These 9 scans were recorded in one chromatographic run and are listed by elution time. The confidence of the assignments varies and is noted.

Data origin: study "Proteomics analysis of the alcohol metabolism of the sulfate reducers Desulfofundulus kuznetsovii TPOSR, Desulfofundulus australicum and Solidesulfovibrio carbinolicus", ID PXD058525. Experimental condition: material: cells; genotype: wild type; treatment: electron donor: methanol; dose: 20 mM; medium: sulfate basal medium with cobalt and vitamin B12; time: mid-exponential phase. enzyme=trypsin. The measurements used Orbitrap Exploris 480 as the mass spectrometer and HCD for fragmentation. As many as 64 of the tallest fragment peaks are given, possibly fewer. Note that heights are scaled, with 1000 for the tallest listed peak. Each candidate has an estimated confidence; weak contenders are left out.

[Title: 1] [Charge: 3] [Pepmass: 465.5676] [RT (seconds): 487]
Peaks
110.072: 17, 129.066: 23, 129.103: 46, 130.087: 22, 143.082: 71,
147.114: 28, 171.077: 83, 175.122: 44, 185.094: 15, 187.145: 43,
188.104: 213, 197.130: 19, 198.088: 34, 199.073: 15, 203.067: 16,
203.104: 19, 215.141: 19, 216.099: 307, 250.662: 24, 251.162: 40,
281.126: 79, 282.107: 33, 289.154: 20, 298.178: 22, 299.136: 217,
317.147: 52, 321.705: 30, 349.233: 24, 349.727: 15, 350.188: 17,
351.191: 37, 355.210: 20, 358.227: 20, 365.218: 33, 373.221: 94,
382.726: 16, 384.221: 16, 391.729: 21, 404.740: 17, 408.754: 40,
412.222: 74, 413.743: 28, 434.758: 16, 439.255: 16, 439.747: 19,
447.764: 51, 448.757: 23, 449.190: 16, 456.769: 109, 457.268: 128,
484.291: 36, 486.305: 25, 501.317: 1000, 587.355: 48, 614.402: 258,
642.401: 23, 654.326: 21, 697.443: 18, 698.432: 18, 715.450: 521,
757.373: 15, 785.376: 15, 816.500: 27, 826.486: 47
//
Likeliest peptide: no peptide assigned

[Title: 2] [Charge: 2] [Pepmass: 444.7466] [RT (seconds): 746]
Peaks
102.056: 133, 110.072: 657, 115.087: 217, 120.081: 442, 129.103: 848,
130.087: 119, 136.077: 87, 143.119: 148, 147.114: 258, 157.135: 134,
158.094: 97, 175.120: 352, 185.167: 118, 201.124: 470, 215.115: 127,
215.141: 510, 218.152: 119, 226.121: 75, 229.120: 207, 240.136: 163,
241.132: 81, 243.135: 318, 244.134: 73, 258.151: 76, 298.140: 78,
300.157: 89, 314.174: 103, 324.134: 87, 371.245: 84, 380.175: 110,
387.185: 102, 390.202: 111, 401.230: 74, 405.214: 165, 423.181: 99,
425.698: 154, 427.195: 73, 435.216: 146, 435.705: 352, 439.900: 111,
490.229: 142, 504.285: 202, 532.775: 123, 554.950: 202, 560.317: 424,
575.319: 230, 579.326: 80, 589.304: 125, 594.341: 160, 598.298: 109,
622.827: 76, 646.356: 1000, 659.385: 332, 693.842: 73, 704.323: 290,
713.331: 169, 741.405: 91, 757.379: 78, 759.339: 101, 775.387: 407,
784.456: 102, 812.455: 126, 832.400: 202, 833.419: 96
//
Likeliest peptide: LEAAVTER
Confidence in the match: 0.95
Other candidates: none
Modifications: none
Calculated monoisotopic mass: 887.4712 Da
Precursor mass error: +8.3 ppm
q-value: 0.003
Protein: Cystathionine beta-lyase (C3Y92_16230, A0A4P6HPS0)
Peak identities:
mz,ion
646.356,y(6)
215.141,a(2)
775.387,y(7)
175.120,y(1)
243.135,b(2)
575.319,y(5)
504.285,y(4)
405.214,y(3)
102.056,imm(E)
314.174,b(3)
158.094,y(1)-NH3
757.379,y(7)-H2O
244.134,y(4)-NH3^2
Probable co-eluting peptide: LTRPPAAFAHDAHNEK (4+, m/z 444.48): y(1) 147.114, b(3) 371.245, y(3) 390.202, y(5) 598.298, y(6) 713.331

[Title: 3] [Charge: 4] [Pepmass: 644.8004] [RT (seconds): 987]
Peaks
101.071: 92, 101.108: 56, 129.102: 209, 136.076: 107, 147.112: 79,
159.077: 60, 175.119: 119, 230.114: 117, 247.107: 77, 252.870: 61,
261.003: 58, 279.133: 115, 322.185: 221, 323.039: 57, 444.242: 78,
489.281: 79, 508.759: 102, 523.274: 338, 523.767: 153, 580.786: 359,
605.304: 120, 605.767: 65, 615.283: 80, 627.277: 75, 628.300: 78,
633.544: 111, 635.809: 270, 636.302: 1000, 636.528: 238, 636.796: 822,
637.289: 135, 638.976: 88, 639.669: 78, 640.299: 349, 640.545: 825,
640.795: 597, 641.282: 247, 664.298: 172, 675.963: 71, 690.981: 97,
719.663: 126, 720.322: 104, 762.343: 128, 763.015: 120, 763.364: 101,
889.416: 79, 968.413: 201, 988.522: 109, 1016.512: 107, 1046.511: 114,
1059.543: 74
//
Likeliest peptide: unassigned

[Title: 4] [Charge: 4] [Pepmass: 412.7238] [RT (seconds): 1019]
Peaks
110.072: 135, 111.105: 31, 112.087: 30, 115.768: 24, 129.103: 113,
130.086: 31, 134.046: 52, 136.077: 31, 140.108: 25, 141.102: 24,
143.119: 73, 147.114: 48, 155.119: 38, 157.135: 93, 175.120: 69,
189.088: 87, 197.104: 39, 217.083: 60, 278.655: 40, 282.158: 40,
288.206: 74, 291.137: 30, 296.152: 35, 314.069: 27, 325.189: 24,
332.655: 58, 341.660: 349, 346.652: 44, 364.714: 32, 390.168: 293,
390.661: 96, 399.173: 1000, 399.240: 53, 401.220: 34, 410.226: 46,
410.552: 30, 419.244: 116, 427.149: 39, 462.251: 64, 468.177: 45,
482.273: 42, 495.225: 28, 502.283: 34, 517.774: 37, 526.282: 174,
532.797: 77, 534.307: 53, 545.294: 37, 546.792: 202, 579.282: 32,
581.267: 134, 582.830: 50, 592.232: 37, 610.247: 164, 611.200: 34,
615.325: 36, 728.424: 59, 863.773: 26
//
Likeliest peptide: GRPGWRPVGEHMLR
Confidence in the match: 0.85
Other candidates: none of these (prob. 0.15)
Modifications: none
Calculated monoisotopic mass: 1646.8576 Da
Precursor mass error: +5.1 ppm
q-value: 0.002
Protein: Uncharacterized protein (C3Y92_20550, A0A4P6I6B0)
Peak identities:
mz,ion
546.792,b(10)^2
110.072,imm(H)
419.244,y(3)
288.206,y(2)
175.120,y(1)
482.273,b(9)^2
278.655,y(4)^2
197.104,b(2)-NH3
615.325,b(11)^2
410.552,b(11)^3
112.087,imm(R-NH3)

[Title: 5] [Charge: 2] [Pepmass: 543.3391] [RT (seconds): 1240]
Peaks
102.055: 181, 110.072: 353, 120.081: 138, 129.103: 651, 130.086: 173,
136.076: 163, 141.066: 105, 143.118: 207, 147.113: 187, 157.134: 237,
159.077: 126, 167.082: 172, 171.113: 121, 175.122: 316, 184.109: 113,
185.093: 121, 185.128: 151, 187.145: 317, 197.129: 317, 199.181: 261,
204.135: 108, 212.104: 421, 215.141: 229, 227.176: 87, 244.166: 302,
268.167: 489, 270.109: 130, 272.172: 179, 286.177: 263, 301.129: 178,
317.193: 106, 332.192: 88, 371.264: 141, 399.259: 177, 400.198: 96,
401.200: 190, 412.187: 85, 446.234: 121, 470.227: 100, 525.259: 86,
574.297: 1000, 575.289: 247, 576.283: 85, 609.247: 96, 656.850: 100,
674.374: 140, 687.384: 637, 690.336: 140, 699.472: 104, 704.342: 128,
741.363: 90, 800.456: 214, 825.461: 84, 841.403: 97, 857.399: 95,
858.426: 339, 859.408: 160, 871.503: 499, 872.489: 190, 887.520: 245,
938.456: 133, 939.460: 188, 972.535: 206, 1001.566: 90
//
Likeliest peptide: no confident match

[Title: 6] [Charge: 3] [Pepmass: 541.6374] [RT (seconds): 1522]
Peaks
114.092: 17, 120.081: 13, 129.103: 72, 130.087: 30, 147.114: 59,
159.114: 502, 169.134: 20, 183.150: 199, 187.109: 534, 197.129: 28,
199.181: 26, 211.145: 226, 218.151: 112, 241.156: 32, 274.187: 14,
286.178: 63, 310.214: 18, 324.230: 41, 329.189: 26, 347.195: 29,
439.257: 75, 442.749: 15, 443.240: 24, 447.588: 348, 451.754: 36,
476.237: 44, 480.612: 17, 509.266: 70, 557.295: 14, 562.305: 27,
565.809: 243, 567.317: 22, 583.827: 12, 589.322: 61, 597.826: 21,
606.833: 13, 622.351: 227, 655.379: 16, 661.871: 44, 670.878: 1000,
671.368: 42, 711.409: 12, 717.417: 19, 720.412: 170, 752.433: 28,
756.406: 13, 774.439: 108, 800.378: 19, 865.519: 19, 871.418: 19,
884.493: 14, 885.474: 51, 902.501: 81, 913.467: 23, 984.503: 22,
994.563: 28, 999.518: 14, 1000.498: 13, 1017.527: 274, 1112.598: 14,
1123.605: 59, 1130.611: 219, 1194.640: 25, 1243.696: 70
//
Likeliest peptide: DHAALVGLTLDKDVR
Confidence in the match: 0.20
Other candidates: ASREARPAPVEAVAAK (prob. 0.15); none of these (prob. 0.65)
The evidence is split between these peptides.
Peak identities, assuming the first:
mz,ion
274.187,y(2)

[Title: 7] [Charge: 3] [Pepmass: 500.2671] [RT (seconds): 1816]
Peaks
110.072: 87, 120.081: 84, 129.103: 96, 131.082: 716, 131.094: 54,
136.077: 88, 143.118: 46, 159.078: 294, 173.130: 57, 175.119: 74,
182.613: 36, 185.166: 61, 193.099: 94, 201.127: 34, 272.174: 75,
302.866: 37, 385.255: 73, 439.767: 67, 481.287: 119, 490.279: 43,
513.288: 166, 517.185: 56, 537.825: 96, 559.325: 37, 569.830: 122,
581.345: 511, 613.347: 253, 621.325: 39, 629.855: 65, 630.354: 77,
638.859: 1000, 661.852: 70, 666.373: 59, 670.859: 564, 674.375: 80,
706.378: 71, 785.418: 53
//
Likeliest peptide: unassigned

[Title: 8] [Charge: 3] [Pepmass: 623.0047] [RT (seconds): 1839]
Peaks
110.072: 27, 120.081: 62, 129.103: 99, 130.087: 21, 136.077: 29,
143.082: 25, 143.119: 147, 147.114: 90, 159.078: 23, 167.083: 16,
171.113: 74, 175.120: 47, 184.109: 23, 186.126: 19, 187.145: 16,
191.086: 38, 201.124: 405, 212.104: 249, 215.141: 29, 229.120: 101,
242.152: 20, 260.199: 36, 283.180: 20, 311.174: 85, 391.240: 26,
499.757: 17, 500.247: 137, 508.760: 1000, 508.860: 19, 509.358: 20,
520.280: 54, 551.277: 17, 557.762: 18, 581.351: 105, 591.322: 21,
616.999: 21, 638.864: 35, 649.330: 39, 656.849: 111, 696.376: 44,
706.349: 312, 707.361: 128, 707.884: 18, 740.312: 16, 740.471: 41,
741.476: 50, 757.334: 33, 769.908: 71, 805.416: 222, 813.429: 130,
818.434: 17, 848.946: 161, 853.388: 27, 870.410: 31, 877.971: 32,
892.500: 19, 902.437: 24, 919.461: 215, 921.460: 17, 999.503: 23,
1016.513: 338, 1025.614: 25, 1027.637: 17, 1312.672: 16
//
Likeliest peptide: GLASFDDIRPGDLVVHR
Confidence in the match: 0.99
Other candidates: none
Modifications: none
Calculated monoisotopic mass: 1865.9748 Da
Precursor mass error: +9.4 ppm
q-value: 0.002
Protein: Transcription-repair-coupling factor (mfd, A0A4P6HK71)
Peak identities:
mz,ion
848.946,y(15)^2
143.119,a(2)
813.429,y(14)^2
581.351,y(10)^2
311.174,b(4)-H2O
171.113,b(2)
769.908,y(13)^2
120.081,imm(F)
175.120,y(1)
696.376,y(12)^2
638.864,y(11)^2
110.072,imm(H)
616.999,precursor-H2O^3
242.152,b(3)
892.500,y(8)
Probable co-eluting peptide: DIPNVGEEMLK (2+, m/z 622.82): y(1) 147.114, b(2) 229.120, y(2) 260.199, y(3) 391.240, y(4) 520.280, y(5) 649.330, y(6) 706.349, y(7) 805.416, y(8) 919.461, y(9) 1016.513

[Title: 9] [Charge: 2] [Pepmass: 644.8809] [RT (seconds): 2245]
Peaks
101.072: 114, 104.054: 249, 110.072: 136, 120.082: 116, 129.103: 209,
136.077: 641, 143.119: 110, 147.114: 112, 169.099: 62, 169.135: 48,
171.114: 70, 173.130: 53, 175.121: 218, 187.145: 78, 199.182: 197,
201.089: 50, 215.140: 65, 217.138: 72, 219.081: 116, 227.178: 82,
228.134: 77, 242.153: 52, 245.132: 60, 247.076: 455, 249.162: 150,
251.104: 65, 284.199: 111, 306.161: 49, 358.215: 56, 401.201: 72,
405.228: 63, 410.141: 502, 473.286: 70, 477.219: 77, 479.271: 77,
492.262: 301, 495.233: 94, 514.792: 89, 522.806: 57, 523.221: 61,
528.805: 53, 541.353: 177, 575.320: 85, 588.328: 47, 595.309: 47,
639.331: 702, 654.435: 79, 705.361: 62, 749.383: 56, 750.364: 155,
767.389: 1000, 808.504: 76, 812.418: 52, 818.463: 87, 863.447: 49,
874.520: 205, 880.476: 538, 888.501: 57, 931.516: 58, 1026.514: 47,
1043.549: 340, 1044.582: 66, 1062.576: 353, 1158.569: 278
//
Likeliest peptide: LLGMGYIPVAVR
Confidence in the match: 0.95
Other candidates: none
Modifications: none
Calculated monoisotopic mass: 1287.7373 Da
Precursor mass error: +7.7 ppm
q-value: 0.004
Protein: Type II secretion system F family protein (C3Y92_17040, A0A4P6HQ64)
Peak identities:
mz,ion
136.077,imm(Y)
1062.576,y(10)
104.054,imm(M)
175.121,y(1)
874.520,y(8)
199.182,a(2)
541.353,y(5)
284.199,b(3)
227.178,b(2)
654.435,y(6)
Probable co-eluting peptide: MDYLQFSVMR (2+, m/z 645.31): b(2) 247.076, y(2) 306.161, b(3) 410.141, y(4) 492.262, y(5) 639.331, y(6) 767.389, y(7) 880.476, y(8) 1043.549, y(9) 1158.569